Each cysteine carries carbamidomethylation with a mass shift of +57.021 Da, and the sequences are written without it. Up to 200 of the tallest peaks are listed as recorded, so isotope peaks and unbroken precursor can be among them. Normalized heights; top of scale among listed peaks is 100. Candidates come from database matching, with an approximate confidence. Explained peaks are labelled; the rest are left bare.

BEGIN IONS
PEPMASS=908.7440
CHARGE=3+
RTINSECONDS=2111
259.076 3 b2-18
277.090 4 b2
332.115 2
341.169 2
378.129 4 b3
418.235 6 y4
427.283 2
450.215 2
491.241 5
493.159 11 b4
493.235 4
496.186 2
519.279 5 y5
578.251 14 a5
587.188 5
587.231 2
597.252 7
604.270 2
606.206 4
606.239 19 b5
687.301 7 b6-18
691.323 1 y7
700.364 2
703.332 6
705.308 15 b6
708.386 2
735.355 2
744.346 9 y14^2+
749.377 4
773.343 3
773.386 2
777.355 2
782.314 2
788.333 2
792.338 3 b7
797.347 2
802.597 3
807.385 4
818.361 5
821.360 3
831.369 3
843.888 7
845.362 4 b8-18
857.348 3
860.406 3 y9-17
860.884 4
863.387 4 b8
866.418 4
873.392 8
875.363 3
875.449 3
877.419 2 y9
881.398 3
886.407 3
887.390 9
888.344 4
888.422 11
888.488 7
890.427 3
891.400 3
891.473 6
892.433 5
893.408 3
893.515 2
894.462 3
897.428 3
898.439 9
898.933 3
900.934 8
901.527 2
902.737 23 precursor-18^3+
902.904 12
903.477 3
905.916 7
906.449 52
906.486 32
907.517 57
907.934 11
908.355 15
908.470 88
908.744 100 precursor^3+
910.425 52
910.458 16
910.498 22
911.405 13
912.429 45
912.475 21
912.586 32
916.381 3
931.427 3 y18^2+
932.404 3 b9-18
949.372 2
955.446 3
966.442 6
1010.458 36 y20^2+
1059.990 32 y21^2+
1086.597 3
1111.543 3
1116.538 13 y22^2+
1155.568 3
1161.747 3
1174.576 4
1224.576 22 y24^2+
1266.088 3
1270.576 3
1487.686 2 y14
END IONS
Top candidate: M(ox)ETDIVSASSTVSQEEHVSGDTSSPK
Estimated confidence: 90%
Modified residues: oxidation on M1
Elemental formula: C109H178N30O49S
Theoretical neutral mass: 2723.2080 Da
Error: +0.8 ppm
Share of listed intensity explained: 33%
Residues the ladder does not order: M1-E2, S9-V12, S13-H17, V18-S19, G20-D21, S23-K26

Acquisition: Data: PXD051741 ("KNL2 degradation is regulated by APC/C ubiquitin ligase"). The sample was sourced from Arabidopsis thaliana. Experimental condition: extract: IgG bead affinity purification, in-gel tryptic digest. Cleavage enzyme: trypsin. Instrument used: maXis.